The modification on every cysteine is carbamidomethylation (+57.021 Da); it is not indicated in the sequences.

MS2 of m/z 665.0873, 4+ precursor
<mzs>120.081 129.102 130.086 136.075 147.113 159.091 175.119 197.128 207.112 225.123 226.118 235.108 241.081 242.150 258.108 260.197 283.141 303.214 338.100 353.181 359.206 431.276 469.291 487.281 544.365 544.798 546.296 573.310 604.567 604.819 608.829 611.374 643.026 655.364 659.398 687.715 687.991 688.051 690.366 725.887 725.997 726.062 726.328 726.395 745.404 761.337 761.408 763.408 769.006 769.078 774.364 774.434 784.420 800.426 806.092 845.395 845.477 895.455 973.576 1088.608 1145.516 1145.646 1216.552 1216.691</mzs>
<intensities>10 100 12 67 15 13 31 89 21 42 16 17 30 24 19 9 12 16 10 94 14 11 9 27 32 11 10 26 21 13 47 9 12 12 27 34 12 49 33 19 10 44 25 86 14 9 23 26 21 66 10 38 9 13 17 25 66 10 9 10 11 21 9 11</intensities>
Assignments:
| m/z | ion |
|---|---|
| 175.119 | y1 |
| 303.214 | y2 |
| 431.276 | y3 |
| 544.365 | y4 |
| 659.398 | y5 |
| 487.281 | y8 2+ |
| 544.798 | y9 2+ |
| 573.310 | y10 2+ |
| 608.829 | y11 2+ |
| 690.366 | y12 2+ |
| 725.887 | y13 2+ |
| 761.408 | y14 2+ |
| 687.715 | y19 3+ |
| 726.062 | y20 3+ |
| 769.078 | y21 3+ |
| 225.123 | b2 |
| 353.181 | b3 |
| 207.112 | b2-H2O |
| 197.128 | a2 |
| 469.291 | int ARLQ |
| 136.075 | imm Y |
| 688.051 | y19 3+ isotope |
| 726.395 | y20 3+ isotope |
Proposed sequence: [-17.0265]-QLQEDAARLQAAYAGDKADDIQKR
Conf.: 0.90
Other candidates: -
Modifications: cyclisation to pyroglutamate on the N-terminus; Calculated monoisotopic mass: 2656.3205 Da; Error: -0.2 ppm; Precursor neutral mass: 2656.320 Da

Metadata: Sample species: Homo sapiens. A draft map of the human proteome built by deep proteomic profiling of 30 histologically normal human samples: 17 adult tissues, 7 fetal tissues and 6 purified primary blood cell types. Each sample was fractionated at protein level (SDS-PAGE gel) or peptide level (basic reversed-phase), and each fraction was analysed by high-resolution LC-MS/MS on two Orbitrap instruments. Experimental condition: clinical group: histologically normal; time: adult; material: frontal cortex; extract: basic reversed-phase peptide fractionation; method: basic reversed-phase fractionation, LTQ Orbitrap Elite; fraction: 23. enzyme=trypsin. Dissociation method: HCD.